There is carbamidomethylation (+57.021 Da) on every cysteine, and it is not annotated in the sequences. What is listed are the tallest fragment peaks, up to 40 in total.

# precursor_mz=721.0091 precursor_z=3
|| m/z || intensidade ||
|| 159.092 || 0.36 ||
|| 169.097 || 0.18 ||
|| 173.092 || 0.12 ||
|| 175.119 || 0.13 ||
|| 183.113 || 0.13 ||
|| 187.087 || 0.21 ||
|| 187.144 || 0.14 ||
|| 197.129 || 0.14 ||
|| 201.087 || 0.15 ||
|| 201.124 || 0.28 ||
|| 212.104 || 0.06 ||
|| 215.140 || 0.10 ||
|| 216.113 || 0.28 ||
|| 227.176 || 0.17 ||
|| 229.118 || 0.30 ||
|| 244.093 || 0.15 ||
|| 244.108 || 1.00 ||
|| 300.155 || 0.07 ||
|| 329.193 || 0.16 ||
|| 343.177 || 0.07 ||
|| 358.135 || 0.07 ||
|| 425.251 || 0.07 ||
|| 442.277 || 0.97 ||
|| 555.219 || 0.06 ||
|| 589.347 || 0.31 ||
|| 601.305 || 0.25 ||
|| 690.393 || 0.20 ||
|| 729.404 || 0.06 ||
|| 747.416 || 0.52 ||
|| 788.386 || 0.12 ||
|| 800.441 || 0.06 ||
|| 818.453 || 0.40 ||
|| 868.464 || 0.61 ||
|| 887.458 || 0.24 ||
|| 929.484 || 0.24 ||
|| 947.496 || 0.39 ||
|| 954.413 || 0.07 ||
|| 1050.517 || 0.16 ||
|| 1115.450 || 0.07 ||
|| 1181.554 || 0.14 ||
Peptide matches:
1. GWVDNWNDQVEAGTFPGRI	99%
Formula: C97H137N27O30 | Explained intensity: 67% | Bonds covered: 9 of 18 | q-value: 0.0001 | Order not shown by the fragments: G1-W2, D4-Q9, P16-I19
Fragment annotation: immonium W at 159.09, int(EA-CO) at 173.09, int(EA) at 201.09, int(VE-CO) at 201.12, a_2 at 216.11, int(VE) at 229.12, int(DQ) at 244.09, b_2 at 244.11, int(VEA) at 300.16, b_3 at 343.18, int(NDQ) at 358.14, y_4-NH3 at 425.25, y_4 at 442.28, b_5-NH3 at 555.22, y_5 at 589.35, y_6 at 690.39, y_7-H2O at 729.40, y_7 at 747.42, y_8-H2O at 800.44, y_8 at 818.45, y_9-H2O at 929.48, y_9 at 947.50, b_9 at 1115.45

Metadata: The protease here was trypsin. Instrument used: Q Exactive.